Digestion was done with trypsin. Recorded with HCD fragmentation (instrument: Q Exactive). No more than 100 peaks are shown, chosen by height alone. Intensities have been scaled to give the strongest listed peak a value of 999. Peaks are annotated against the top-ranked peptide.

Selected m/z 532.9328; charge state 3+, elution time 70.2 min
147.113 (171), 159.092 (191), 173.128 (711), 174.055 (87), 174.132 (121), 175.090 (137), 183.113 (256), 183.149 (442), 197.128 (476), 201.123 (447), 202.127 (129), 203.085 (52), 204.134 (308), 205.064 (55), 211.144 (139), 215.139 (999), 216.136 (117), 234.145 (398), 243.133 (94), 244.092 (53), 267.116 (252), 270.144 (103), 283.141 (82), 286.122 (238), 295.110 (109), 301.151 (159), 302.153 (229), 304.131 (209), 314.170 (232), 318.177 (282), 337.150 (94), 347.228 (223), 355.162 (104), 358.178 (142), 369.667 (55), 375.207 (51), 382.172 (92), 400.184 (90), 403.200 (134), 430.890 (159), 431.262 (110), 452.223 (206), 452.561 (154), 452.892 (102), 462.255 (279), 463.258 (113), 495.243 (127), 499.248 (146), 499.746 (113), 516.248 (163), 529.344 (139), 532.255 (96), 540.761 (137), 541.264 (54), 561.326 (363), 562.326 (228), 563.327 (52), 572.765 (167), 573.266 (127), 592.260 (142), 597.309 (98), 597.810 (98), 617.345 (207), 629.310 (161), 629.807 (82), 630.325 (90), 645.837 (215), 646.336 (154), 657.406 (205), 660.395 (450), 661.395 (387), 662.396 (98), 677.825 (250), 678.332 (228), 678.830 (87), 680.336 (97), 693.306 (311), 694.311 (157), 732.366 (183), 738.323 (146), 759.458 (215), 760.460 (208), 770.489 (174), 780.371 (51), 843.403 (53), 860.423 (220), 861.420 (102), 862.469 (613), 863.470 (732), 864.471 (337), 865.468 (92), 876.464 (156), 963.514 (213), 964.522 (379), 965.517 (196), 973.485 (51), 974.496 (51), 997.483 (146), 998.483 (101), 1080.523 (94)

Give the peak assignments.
[(147.11, "y1"), (159.09, "imm(W)"), (204.13, "y2"), (215.14, "a2"), (216.14, "y4²⁺"), (243.13, "b2"), (301.15, "y3-NH3"), (318.18, "y3"), (358.18, "y6-NH3²⁺"), (431.26, "y4"), (452.22, "y11³⁺"), (452.56, "y11³⁺+i"), (452.89, "y11³⁺+2i"), (499.25, "y8²⁺"), (499.75, "y8²⁺+i"), (540.76, "y9-CH4SO²⁺"), (541.26, "y9-CH4SO²⁺+i"), (572.77, "y9²⁺"), (573.27, "y9²⁺+i"), (597.31, "y10-CH4SO²⁺"), (597.81, "y10-CH4SO²⁺+i"), (617.35, "y5"), (629.31, "y10²⁺"), (629.81, "y10²⁺+i"), (645.84, "y11-CH4SO²⁺"), (646.34, "y11-CH4SO²⁺+i"), (677.83, "y11²⁺"), (678.33, "y11²⁺+i"), (678.83, "y11²⁺+2i"), (732.37, "y6"), (738.32, "internal PIM(ox)HQD"), (843.40, "y7-NH3"), (860.42, "y7"), (861.42, "y7+i"), (997.48, "y8"), (998.48, "y8+i"), (1080.52, "y9-CH4SO")]

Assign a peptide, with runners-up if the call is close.
ELPIM(ox)HQDWLNGK
Conf.: 99%